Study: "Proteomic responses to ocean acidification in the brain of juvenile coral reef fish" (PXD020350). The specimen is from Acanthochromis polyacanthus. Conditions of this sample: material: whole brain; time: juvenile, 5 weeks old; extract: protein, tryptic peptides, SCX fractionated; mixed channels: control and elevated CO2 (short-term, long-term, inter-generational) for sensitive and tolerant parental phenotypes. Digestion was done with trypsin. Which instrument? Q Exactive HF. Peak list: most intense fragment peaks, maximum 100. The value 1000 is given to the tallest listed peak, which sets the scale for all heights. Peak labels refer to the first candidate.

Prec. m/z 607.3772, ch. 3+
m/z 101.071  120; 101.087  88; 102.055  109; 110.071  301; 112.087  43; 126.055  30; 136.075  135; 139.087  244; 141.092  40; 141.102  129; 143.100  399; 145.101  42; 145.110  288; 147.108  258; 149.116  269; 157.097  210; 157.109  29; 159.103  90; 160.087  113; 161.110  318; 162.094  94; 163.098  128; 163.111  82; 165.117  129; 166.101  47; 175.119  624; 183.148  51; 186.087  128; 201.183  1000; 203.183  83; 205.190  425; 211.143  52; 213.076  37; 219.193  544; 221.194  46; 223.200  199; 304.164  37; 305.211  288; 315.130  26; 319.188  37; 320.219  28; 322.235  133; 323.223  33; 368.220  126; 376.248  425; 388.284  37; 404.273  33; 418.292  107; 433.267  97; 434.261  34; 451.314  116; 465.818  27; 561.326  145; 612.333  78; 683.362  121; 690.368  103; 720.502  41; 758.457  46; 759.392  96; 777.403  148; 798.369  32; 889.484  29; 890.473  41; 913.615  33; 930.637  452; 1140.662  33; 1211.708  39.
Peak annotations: 175.119 y1 +R; 720.502 y3 +LK[iTRAQ8plex]; 930.637 y5 +PI; 465.818 y5++; 376.248 b1 +[iTRAQ8plex]-A; 433.267 b2 +G; 561.326 b3 +Q; 690.368 b4 +E; 777.403 b5 +S; 890.473 b6 +L; 157.109 y1-H2O; 913.615 y5-NH3; 759.392 b5-H2O; 315.130 GQE internal; 101.071 Q immonium; 102.055 E immonium; 112.087 R-NH3 immonium; 305.211 intact tag
Proposed sequence: [iTRAQ8plex]-AGQESLPILK[iTRAQ8plex]R
Confidence in the match: high, 99%
Mods: an iTRAQ 8-plex tag on the N-terminus and an iTRAQ 8-plex tag on K10 | Formula: C67[13C]14H142N22[15N]2O22 | Intensity explained: 29% | Backbone bonds with an ion: 8 of 10 | Precursor neutral mass: 1819.110 Da